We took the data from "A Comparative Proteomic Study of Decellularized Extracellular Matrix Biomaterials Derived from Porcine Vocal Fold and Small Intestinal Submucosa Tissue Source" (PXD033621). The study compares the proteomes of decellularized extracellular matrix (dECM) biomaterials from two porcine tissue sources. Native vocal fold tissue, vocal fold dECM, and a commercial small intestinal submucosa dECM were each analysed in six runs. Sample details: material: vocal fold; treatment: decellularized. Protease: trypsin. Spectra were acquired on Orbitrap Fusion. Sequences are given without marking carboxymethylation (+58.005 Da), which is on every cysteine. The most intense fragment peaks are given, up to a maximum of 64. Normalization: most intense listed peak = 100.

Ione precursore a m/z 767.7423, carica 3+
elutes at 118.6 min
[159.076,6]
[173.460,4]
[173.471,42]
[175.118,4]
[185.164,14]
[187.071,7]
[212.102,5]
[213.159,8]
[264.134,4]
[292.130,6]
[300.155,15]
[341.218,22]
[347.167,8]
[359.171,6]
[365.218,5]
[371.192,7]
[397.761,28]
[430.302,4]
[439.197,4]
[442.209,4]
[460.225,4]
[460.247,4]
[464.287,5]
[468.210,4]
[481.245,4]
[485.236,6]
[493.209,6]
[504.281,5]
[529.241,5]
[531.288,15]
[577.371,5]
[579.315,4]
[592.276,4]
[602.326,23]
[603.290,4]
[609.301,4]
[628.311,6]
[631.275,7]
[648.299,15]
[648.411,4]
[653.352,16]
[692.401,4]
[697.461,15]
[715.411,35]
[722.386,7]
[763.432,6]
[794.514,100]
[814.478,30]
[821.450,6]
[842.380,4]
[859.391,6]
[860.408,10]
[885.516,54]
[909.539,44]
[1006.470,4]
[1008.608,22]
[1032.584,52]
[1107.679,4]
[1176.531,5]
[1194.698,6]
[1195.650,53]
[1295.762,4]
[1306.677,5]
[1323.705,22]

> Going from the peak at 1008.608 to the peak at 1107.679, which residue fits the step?
The gap amounts to 99.071; the matching residue is valine (V) at residue mass 99.068.

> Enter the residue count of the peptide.
The peptide has 22 residues.

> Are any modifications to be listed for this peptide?
No reportable modification.

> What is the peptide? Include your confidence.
{"DALANYPNFTSVVDPPAVVLAK": 0.99}

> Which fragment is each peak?
430.30,y(4)
697.46,y(7) +PAV
794.51,y(8) +P
397.76,y(8)^2+
909.54,y(9) +D
1008.61,y(10) +V
1107.68,y(11) +V
1295.76,y(13) +TS
187.07,b(2) +DA
300.16,b(3) +L
371.19,b(4) +A
485.24,b(5) +N
648.30,b(6) +Y
859.39,b(8) +PN
1006.47,b(9) +F
468.21,b(5)-NH3
631.28,b(6)-NH3
1176.53,b(11)-H2O
159.08,a(2)
359.17,int(PNF)
365.22,int(PPAV)
464.29,int(PPAVV)
577.37,int(PPAVVL)
Probable co-eluting peptide: VIQYFAVIAAIGDR (2+, m/z 768.43): y(1) 175.12, b(2) 213.16, b(3) 341.22, y(3) 347.17, b(4) 504.28, y(5) 531.29, y(6) 602.33, y(7) 715.41, b(6) 722.39, y(8) 814.48, b(7) 821.45, y(9) 885.52, y(10) 1032.58, y(11) 1195.65, y(12) 1323.71